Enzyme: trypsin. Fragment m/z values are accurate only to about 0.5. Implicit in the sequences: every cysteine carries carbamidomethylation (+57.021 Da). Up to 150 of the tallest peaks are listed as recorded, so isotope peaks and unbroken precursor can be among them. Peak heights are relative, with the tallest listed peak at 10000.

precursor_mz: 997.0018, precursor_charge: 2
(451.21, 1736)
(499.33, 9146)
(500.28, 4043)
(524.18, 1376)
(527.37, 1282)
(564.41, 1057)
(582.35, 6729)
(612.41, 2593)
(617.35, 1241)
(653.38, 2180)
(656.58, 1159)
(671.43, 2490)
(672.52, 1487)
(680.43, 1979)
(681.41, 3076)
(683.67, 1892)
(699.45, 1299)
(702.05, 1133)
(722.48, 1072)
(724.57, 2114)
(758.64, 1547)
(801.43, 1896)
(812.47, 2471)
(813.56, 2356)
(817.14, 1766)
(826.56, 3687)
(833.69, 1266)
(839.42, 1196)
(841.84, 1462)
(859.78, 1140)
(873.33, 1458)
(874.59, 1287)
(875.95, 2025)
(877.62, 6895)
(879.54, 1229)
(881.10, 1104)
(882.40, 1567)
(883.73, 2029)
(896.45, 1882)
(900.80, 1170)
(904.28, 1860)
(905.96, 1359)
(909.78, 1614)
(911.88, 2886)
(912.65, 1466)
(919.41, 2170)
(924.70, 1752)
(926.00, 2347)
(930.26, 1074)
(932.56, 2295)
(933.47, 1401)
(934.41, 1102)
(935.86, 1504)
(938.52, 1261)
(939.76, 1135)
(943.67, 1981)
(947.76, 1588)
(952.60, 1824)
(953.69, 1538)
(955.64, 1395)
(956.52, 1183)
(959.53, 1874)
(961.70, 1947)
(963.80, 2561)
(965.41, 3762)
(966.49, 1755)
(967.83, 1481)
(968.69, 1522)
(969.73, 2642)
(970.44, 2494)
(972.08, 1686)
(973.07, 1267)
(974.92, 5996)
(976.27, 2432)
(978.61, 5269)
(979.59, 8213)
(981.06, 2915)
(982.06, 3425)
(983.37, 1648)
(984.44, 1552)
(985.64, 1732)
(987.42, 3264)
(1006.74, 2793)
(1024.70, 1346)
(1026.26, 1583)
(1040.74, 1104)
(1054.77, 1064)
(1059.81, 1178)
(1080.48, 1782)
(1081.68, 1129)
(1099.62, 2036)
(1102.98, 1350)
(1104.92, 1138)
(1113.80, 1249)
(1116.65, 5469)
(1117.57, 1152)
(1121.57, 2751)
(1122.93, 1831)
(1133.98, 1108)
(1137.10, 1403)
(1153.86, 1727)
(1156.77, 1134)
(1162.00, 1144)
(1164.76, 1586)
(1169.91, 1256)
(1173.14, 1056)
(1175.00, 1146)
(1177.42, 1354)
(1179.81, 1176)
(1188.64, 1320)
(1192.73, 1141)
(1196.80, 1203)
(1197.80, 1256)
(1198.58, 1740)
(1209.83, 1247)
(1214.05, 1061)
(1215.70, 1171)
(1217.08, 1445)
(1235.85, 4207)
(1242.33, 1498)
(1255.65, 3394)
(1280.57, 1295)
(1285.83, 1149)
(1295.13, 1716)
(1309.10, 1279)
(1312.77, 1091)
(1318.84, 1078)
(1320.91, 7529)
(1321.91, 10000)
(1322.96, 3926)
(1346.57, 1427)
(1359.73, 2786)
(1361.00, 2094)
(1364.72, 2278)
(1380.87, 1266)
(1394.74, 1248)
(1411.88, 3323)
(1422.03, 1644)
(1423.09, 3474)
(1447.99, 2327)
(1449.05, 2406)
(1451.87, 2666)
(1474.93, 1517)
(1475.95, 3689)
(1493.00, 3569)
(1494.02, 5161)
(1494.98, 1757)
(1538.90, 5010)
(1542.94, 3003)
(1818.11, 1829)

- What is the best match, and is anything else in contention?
  - EIVLSSENDEPVVMYLR (very strong, 99%)

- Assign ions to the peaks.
  451.21 [y3 +YLR] | 582.35 [y4 +M] | 681.41 [y5 +V] | 877.62 [y7 +PV] | 1006.74 [y8 +E] | 1121.57 [y9 +D] | 1235.85 [y10 +N] | 1364.72 [y11 +E] | 1451.87 [y12 +S] | 1538.90 [y13 +S] | 826.56 [y14^2 +L] | 758.64 [b7] | 1116.65 [b10 +NDE] | 1312.77 [b12 +PV] | 1411.88 [b13 +V] | 1542.94 [b14 +M] | 564.41 [y4-18] | 1099.62 [b10-17] | 1117.57 [b10 13C]

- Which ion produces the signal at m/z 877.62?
  Ion y7 is the peak at m/z 877.62: the last 7 residues (PVVMYLR), charge 1+.

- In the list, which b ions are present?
  b7, b10, b12, b13 and b14.

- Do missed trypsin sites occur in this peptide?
  Missed sites: 0.

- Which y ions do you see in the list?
  y3, y4, y5, y7, y8, y9, y10, y11, y12, y13 and y14.